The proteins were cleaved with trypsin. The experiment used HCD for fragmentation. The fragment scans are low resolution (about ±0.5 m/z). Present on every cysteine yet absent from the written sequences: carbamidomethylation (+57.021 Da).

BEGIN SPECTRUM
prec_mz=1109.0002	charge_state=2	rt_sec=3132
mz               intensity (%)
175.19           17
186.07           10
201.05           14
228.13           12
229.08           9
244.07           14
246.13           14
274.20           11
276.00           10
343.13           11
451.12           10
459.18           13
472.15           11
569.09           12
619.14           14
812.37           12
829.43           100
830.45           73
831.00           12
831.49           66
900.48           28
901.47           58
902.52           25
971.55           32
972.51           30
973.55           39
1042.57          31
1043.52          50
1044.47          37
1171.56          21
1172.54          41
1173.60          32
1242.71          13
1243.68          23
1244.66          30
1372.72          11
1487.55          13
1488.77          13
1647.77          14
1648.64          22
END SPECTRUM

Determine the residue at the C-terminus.
Arginine, symbol R.

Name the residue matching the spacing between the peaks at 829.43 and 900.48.
Between the peaks lies a gap of 71.05, matching alanine (A), for which the residue mass is 71.04.

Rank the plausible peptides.
VDINECDEAEAAAPLCVNAR
Reliability: secure

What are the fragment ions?
175.19 (y1+), 246.13 (y2+), 459.18 (y4+), 619.14 (y5+), 829.43 (y7+), 900.48 (y8+), 971.55 (y9+), 1042.57 (y10+), 1171.56 (y11+), 1242.71 (y12+), 228.13 (y2-H2O+), 343.13 (y3-NH3+), 812.37 (y7-NH3+)

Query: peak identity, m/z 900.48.
The identity of the m/z 900.48 peak is y8+: the last 8 residues (APLCVNAR), charge 1+.

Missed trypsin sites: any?
No site was missed.